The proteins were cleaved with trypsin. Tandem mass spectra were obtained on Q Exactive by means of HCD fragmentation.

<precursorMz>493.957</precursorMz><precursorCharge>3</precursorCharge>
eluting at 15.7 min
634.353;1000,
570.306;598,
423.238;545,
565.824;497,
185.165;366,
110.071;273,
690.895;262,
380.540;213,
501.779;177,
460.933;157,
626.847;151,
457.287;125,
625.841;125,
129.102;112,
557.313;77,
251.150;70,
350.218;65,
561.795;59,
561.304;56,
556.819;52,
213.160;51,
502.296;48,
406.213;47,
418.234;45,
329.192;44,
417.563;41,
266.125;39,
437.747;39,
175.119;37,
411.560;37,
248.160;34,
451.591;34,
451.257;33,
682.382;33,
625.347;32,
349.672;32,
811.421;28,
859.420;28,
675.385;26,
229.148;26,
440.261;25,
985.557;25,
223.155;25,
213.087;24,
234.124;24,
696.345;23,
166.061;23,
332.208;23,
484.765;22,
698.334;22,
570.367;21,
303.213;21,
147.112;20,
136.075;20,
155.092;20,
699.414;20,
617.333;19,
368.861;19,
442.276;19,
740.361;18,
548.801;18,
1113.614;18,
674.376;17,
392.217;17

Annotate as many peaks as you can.
147.112 [y1 +K], 303.213 [y2 +R], 457.287 [y4 +PG], 229.148 [y4^2+], 570.367 [y5 +L], 699.414 [y6 +E], 565.824 [y9^2+ +QFR], 634.353 [y10^2+ +H], 423.238 [y10^3+], 690.895 [y11^2+ +L], 460.933 [y11^3+], 213.160 [b2 +VL], 350.218 [b3 +H], 625.347 [b5 +QF], 129.102 [y1-H2O], 440.261 [y4-NH3], 682.382 [y6-NH3], 985.557 [y8-NH3], 1113.614 [y9-NH3], 556.819 [y9-H2O^2+], 557.313 [y9-NH3^2+], 625.841 [y10-NH3^2+], 332.208 [b3-H2O], 185.165 [a2], 223.155 [int. LH-CO], 251.150 [int. LH], 266.125 [int. HQ], 110.071 [Imm-H]

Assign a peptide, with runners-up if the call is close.
VLHQFRELPGRK (0.99)